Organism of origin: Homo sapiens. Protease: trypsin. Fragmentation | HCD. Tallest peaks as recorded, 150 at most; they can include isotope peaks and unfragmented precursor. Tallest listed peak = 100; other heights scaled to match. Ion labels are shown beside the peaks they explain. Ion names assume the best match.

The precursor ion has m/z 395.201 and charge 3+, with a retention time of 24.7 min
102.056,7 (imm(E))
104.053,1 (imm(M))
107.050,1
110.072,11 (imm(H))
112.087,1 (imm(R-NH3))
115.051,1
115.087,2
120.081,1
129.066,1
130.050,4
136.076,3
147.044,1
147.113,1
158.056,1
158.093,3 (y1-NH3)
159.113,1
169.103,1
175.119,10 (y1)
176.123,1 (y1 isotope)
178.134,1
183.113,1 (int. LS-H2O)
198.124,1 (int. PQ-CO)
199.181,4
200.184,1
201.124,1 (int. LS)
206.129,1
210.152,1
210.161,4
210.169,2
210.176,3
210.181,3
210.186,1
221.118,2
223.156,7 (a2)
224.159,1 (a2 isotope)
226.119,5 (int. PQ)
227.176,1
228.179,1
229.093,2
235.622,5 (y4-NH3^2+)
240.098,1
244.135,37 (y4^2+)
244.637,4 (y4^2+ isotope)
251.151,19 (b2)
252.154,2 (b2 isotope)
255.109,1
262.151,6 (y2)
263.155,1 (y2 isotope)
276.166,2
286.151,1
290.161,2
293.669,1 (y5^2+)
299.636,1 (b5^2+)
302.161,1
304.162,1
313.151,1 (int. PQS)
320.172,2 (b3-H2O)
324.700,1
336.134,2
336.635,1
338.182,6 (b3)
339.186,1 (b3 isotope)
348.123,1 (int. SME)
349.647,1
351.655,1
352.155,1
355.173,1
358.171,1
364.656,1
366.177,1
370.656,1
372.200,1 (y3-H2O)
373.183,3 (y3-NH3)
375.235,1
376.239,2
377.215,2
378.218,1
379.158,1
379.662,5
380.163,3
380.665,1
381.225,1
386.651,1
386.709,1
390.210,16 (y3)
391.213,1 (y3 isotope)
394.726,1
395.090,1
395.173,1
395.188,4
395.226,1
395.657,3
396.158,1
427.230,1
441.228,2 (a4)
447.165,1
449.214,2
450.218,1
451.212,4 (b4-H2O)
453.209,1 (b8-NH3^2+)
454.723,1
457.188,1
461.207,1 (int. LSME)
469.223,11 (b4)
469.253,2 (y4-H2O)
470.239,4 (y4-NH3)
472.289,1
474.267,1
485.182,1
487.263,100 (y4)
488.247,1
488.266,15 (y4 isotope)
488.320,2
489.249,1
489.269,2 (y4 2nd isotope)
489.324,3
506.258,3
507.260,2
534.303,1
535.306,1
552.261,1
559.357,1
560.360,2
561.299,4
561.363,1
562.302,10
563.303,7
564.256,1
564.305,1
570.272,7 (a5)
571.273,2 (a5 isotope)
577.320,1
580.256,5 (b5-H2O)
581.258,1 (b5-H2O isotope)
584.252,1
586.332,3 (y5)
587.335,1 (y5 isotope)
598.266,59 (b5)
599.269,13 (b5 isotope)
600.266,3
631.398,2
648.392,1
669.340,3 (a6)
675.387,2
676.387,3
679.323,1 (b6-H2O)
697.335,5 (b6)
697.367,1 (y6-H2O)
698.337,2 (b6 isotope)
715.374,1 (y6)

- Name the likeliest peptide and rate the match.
  HLSMEVPQSR (very high, 99%)

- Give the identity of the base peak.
  The signal at m/z 487.263 is annotated y4: the last 4 residues (PQSR), charge 1+.

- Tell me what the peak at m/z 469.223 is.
  m/z 469.223 is labelled b4, which refers to the first 4 residues (HLSM), charge 1+.

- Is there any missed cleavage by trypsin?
  No, none.

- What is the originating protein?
  Retroelement silencing factor 1 (RESF1, Q9HCM1), residues 300 to 309.